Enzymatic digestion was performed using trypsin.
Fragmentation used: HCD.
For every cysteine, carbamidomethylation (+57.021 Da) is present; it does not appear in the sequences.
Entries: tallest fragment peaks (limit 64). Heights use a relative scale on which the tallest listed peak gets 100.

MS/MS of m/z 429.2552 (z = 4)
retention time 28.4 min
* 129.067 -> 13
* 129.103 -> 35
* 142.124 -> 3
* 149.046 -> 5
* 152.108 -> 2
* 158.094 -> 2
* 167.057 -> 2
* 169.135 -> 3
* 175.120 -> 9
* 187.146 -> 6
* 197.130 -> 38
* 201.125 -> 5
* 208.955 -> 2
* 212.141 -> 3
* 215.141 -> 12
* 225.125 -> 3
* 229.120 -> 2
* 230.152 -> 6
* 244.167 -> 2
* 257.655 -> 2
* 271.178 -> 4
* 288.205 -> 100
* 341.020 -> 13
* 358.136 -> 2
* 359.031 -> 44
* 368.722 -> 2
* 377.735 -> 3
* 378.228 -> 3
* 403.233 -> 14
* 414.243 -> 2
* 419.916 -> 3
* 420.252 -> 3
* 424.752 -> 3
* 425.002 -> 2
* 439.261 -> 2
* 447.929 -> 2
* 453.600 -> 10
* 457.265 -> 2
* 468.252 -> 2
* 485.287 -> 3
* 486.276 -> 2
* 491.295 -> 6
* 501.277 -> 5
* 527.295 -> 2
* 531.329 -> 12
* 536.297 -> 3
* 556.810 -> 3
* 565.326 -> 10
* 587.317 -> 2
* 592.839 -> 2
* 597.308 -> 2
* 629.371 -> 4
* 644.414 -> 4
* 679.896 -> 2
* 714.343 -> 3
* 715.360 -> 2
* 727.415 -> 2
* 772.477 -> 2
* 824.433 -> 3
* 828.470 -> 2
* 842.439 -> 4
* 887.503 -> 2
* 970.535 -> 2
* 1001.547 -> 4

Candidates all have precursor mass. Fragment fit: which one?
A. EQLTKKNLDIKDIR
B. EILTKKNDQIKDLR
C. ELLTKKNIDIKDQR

Select B (EILTKKNDQIKDLR).

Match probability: 0.99
Ion assignments:
- 158.094: y1-NH3
- 175.120: y1
- 201.125: DL-CO internal
- 212.141: TK-H2O internal
- 215.141: a2
- 225.125: b2-H2O
- 229.120: DL internal
- 230.152: TK internal
- 257.655: y4-NH3^2+
- 271.178: y2-NH3
- 288.205: y2
- 358.136: NDQ internal
- 368.722: y12^4+
- 377.735: y6-H2O^2+
- 378.228: y6-NH3^2+
- 403.233: y3
- 419.916: y10^3+
- 420.252: y10^3+ isotope
- 424.752: parent-H2O^4+
- 425.002: parent-NH3^4+
- 439.261: b4-H2O
- 453.600: y11^3+
- 457.265: b4
- 491.295: y12^3+
- 501.277: y8^2+
- 531.329: y4
- 556.810: y9-NH3^2+
- 565.326: y9^2+
- 629.371: y10^2+
- 644.414: y5
- 679.896: y11^2+
- 772.477: y6
- 887.503: y7
- 1001.547: y8